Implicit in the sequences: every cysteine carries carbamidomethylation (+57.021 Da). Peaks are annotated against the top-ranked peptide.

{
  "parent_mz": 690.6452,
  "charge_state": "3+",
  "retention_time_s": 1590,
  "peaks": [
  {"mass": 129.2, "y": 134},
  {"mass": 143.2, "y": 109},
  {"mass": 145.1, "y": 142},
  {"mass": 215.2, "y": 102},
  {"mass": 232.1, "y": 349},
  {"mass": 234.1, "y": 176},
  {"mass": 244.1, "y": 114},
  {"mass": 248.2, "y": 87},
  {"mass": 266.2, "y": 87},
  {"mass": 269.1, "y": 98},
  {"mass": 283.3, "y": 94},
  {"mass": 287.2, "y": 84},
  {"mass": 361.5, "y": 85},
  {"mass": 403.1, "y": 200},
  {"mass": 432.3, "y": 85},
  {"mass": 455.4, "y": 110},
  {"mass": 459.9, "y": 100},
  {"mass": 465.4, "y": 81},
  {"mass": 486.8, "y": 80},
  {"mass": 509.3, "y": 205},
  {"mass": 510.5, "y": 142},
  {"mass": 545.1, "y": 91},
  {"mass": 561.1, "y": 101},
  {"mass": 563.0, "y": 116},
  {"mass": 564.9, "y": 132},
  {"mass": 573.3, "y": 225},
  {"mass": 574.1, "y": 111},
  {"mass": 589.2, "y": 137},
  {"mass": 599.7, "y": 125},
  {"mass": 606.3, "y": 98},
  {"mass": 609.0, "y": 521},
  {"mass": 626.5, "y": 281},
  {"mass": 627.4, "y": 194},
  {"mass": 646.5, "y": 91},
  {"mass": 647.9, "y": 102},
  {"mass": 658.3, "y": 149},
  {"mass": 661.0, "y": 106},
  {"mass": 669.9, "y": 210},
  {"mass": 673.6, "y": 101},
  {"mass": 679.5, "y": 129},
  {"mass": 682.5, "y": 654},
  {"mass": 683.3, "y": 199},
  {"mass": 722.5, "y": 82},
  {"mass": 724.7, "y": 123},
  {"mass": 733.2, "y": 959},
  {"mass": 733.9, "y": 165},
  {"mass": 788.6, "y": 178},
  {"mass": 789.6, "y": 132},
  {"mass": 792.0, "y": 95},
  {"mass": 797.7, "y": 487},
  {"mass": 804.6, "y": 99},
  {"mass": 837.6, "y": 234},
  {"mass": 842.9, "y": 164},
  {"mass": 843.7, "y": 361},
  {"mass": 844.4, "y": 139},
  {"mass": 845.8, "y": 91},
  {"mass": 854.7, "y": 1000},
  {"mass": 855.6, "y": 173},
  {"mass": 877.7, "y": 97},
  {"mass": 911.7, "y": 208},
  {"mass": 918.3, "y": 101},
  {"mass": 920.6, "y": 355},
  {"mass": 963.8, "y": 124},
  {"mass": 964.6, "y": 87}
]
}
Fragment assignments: 854.7 -> y16++ or b17++; 733.2 -> y14++; 682.5 -> y13++ or b13++; 609.0 -> y12++; 797.7 -> y15++; 232.1 -> b3+; 573.3 -> y11++; 234.1 -> y2+; 145.1 -> b2+; 589.2 -> b6-NH3+; 963.8 -> y18++; 673.6 -> b13-H2O++ or y13-H2O++; 804.6 -> y8+; 606.3 -> b6+; 545.1 -> y10++
Possible peptides: {"SGSMNETFAGRQPSGAEESK": "99%"}
Molecular formula: C83H132N26O34S | Calculated monoisotopic mass: 2068.9120 Da | Share of listed intensity explained: 43%

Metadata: Source organism: Methylorubrum extorquens PA1. Sample conditions: strain: PA1; material: bacterial cells. Enzyme used for proteolysis: trypsin. Precursors were fragmented using HCD; instrument: Orbitrap Fusion. MS2 resolution: low (0.5 m/z tolerance).